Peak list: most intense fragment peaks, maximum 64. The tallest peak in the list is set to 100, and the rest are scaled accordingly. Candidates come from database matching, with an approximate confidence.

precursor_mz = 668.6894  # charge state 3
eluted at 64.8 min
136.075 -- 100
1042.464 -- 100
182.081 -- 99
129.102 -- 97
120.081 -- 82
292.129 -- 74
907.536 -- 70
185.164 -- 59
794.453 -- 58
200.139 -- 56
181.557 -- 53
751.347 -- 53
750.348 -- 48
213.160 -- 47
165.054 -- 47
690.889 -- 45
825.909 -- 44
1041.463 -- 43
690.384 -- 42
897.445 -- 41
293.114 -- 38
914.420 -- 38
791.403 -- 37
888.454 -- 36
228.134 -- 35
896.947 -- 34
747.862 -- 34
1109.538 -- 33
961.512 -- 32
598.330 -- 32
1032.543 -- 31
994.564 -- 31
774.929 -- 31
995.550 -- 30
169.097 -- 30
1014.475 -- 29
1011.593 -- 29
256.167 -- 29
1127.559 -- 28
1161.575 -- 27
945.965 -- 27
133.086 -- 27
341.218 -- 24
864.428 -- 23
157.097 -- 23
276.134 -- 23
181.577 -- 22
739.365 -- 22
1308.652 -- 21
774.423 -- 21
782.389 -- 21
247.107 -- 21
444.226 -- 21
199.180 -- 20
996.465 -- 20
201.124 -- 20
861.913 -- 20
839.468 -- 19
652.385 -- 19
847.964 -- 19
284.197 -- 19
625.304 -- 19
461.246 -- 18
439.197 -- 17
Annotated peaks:
Imm-F 120.081
a2 129.102
Imm-Y 136.075
b2 157.097
y1 182.081
b3 256.167
y2-H2O 292.129
y2-NH3 293.114
y3-H2O 439.197
int(QPAF) 444.226
b6 598.330
y5 625.304
b13++ 690.384
b13++ isotope 690.889
b15++ 774.423
b15++ isotope 774.929
b8 794.453
b16++ 847.964
b9 907.536
b10 994.564
Suggested sequence: GVVGREPVLSKEQPAFQY - 99%
Modifications: none
Molecular formula: C91H142N24O27
Calculated mass: 2003.0476 Da
Precursor error: -0.6 ppm
Explained intensity: 39%
Bond coverage: 10 of 17
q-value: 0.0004
Protein match: Polymerase delta-interacting protein 2 (POLDIP2, Q9Y2S7)
Measured neutral mass: 2003.046 Da
Peptide ends: one end was not made by the enzyme
Residues whose order the peaks leave open: G1-V2, G4-E6, P7-V8, K11-Q13, P14-A15

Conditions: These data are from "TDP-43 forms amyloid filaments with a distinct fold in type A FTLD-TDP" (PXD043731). Source organism: Homo sapiens. Cleaved with chymotrypsin. These are HCD spectra acquired on Orbitrap Eclipse.